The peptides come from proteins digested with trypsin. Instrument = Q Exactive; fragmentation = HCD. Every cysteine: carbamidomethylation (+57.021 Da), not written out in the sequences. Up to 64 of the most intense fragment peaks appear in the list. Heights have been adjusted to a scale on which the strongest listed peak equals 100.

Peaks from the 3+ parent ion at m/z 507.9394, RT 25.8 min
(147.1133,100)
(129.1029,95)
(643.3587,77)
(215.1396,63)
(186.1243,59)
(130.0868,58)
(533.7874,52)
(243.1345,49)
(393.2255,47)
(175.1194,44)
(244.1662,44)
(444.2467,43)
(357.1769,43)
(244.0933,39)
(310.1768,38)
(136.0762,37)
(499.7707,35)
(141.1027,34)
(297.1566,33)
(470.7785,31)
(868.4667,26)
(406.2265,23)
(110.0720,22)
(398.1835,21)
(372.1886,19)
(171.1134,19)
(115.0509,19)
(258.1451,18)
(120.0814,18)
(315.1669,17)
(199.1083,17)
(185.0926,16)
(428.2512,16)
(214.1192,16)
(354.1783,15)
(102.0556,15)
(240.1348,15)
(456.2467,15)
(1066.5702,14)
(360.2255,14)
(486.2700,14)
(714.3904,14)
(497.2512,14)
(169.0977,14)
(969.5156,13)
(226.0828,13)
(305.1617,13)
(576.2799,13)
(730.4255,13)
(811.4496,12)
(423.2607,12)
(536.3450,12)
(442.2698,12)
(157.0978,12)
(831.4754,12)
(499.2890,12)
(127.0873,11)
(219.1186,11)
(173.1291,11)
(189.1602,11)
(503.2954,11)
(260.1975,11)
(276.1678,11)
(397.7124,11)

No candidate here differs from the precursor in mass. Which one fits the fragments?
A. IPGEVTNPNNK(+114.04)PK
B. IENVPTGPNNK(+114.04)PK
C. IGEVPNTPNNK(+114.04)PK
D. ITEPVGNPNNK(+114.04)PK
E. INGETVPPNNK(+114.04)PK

Answer: B
Matching the b and y ions to the spectrum gives 5 for A, 12 for B, 6 for C, 6 for D and 5 for E.

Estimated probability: 0.99
Identified fragments:
immonium E 102.0556
y1-H2O 129.1029
y1-NH3 130.0868
y1 147.1133
a2 215.1396
b2 243.1345
y2 244.1662
b3 357.1769
y6-NH3²⁺ 397.7124
y6²⁺ 406.2265
a4 428.2512
b4 456.2467
y9²⁺ 533.7874
y5 714.3904
y6 811.4496
y7 868.4667
y8 969.5156
y9 1066.5702